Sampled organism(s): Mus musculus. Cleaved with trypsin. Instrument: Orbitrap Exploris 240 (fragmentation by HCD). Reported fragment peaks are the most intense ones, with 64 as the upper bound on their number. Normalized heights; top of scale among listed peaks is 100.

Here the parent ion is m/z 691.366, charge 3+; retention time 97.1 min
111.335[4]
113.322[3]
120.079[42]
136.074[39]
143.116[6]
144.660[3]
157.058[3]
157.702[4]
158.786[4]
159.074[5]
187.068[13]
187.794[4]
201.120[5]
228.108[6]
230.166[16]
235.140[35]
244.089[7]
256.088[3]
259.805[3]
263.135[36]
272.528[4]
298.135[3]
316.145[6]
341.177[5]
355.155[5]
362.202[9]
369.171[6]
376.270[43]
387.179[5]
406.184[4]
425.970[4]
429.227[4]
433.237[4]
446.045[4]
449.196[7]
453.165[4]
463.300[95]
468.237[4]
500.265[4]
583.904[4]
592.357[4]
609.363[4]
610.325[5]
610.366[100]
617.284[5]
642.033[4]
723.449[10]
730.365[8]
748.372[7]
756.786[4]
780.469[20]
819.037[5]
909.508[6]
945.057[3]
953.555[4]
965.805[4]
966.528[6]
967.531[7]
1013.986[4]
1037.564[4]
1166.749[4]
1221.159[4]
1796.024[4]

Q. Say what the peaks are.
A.
- 376.270: y1 +K[TMT6plex]
- 463.300: y2 +S
- 610.366: y3 +F
- 723.449: y4 +L
- 780.469: y5 +G
- 909.508: y6 +E
- 966.528: y7 +G
- 1037.564: y8 +A
- 263.135: b2 +VY
- 362.202: b3 +V
- 433.237: b4 +A
- 748.372: b7 +DSL
- 592.357: y3-H2O
- 617.284: b6-H2O
- 730.365: b7-H2O
- 235.140: a2
- 159.074: internal SA
- 187.068: internal AD
- 201.120: internal SL
- 244.089: internal GEG
- 298.135: internal DSL-H2O
- 316.145: internal DSL
- 387.179: internal ADSL
- 429.227: internal DSLI
- 449.196: internal YVAD
- 120.079: Imm-F
- 136.074: Imm-Y
- 230.166: intact tag
- 967.531: y7 isotope

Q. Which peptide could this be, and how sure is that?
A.
- VYVADSLISSAGEGLFSK[TMT6plex] (very high)

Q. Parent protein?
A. Histone-lysine N-methyltransferase SETD7 (Setd7, Q8VHL1), residues 216 to 233.